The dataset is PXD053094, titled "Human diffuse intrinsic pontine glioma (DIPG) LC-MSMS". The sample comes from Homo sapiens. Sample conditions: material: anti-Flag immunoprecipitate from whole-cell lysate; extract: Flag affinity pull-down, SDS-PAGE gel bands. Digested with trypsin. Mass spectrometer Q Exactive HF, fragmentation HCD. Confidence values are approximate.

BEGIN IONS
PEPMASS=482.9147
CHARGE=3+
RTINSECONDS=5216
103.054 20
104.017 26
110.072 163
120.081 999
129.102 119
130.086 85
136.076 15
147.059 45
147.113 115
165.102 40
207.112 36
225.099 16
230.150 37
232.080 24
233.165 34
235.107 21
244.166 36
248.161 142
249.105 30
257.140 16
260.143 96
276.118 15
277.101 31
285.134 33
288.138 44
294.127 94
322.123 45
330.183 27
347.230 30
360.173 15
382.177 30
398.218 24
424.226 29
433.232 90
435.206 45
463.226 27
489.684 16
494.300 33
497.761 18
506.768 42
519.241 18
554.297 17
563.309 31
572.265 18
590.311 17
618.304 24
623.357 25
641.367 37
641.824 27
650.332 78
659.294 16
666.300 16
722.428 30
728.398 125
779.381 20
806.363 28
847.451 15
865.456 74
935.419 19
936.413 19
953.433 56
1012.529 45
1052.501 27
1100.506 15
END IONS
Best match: FC(pam)LFHSFFVTK
Conf.: almost certain
Close rivals: none found
Modified residues: propionamide on C2
Chemical formula: C72H99N15O15S
Error: +3.9 ppm
Bonds covered: 10 of 10
Protein match: Myb-binding protein 1A (MYBBP1A, Q9BQG0)
Protein positions: 478-488
Protein's organism: Homo sapiens
Measured neutral mass: 1445.722 Da
Order not shown by the fragments: none
Peaks accounted for:
147.11 → y1 +K
248.16 → y2 +T
347.23 → y3 +V
494.30 → y4 +F
641.37 → y5 +F
728.40 → y6 +S
865.46 → y7 +H
433.23 → y7++
1012.53 → y8 +F
506.77 → y8++
563.31 → y9++ +L
650.33 → y10++ +C(pam)
322.12 → b2 +FC(pam)
435.21 → b3 +L
360.17 → b5++ +FH
806.36 → b6 +S
953.43 → b7 +F
1100.51 → b8 +F
129.10 → y1-H2O
130.09 → y1-NH3
230.15 → y2-H2O
623.36 → y5-H2O
847.45 → y7-H2O
424.23 → y7-H2O++
497.76 → y8-H2O++
641.82 → y10-NH3++
935.42 → b7-H2O
294.13 → a2
207.11 → int. SF-CO
225.10 → int. HS
235.11 → int. SF
257.14 → int. FH-CO
260.14 → int. C(pam)L-CO
285.13 → int. FH
288.14 → int. C(pam)L
382.18 → int. SFF
398.22 → int. LFH
572.27 → int. C(pam)LFH
110.07 → imm H
120.08 → imm F